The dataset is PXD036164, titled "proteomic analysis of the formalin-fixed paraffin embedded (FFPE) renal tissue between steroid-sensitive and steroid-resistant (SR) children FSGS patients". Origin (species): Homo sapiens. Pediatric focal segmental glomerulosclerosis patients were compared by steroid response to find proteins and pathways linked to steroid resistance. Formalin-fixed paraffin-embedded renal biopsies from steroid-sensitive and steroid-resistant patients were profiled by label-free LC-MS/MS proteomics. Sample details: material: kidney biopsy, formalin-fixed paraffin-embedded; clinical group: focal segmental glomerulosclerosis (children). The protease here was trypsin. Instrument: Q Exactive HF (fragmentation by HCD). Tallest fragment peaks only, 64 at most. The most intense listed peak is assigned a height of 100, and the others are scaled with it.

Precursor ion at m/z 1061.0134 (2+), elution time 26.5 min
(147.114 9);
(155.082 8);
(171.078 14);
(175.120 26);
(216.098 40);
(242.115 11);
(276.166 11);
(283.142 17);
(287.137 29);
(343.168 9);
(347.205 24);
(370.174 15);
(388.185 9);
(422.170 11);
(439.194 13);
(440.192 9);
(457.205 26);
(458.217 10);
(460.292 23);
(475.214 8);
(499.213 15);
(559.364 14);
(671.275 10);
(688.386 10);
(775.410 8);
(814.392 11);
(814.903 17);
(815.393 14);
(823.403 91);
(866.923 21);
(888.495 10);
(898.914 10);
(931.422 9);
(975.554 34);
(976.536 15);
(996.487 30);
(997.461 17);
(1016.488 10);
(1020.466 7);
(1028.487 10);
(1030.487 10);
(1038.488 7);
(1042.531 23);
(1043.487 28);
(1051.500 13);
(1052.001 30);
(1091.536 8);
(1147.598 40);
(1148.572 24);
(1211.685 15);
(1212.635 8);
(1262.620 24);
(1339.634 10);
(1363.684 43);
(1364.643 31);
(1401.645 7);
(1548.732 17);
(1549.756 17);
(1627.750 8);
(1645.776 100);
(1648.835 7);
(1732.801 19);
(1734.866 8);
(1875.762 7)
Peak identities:
ion	m/z
y1	147.114
y18++	996.487
b3	343.168
b9	931.422
b10	1030.487
b13	1401.645
b9-H2O++	457.205
p-H2O++	1052.001
Plausible peptides: {"EGRPSGEAFVELESEEEVK": "90%"}
Precursor error: +10.0 ppm; Matched intensity: 11%; Backbone bonds with an ion: 6 of 18; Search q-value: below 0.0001; Protein match: Heterogeneous nuclear ribonucleoprotein H2 (HNRNPH2, P55795); Protein positions: 50-68; Neutral mass: 2120.012 Da; Residues whose order the peaks leave open: G2-R3, P4-F9, E11-E13, S14-V18